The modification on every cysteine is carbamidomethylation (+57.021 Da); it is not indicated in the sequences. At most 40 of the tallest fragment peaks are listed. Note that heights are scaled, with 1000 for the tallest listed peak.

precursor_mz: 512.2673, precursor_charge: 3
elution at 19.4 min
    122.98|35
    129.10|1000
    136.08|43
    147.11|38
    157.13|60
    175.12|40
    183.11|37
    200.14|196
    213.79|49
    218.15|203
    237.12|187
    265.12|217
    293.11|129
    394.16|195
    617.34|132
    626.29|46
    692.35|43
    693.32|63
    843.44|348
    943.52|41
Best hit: AKTYEVPEAGRDAK
Reliability: very likely
Formula: C66H107N19O23
Matched intensity: 74%
Order not shown by the fragments: A1-K2, T3-V6, P7-E8, A9-D12
Assignments: 129.10 -> y1-H2O, 136.08 -> immonium Y, 147.11 -> y1, 183.11 -> b2-NH3, 200.14 -> b2, 218.15 -> y2, 394.16 -> int. TYE, 617.34 -> y6, 626.29 -> int. PEAGRD, 692.35 -> b6, 843.44 -> y8

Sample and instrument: The sample was sourced from Microbacterium sp. Sample details: strain: Viu2A. The enzyme used for digestion was trypsin. MS instrument: Q Exactive HF.